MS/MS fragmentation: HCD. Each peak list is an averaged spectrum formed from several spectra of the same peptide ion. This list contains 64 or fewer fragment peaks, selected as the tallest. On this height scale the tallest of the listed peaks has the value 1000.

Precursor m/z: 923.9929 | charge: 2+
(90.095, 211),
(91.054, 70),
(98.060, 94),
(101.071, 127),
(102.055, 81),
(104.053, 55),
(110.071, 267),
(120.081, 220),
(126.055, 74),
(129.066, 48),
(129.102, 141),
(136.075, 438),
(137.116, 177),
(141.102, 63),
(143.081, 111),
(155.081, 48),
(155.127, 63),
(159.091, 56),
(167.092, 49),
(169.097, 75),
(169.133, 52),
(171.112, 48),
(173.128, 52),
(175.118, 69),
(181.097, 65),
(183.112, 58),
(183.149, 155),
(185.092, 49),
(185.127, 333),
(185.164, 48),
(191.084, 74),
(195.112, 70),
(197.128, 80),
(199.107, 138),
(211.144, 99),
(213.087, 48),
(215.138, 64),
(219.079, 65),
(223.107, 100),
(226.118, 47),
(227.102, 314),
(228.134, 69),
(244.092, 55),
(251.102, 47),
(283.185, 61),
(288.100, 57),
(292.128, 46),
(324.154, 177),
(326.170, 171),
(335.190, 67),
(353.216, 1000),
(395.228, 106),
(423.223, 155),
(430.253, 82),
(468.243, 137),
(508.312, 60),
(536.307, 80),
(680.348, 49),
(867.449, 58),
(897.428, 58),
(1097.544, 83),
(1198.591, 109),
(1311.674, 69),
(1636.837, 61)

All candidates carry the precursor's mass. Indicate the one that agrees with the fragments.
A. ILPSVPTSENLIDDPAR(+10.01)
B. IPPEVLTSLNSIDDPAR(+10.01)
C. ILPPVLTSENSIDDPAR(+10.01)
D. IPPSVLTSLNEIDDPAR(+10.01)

IPPEVLTSLNSIDDPAR(+10.01), choice B. Looking at matched b and y ions, we get 4 for A, 11 for B, 5 for C and 7 for D.

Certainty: 99%
Marked peaks: {"immonium E": 102.055, "a2": 183.149, "y1": 185.127, "b2": 211.144, "int PPE": 324.154, "int PEV": 326.170, "y3": 353.216, "int PPEV": 423.223, "y4": 468.243, "a5": 508.312, "b5": 536.307, "y16(2+)": 867.449, "y8": 897.428, "y10": 1097.544, "y11": 1198.591, "y12": 1311.674, "y15": 1636.837}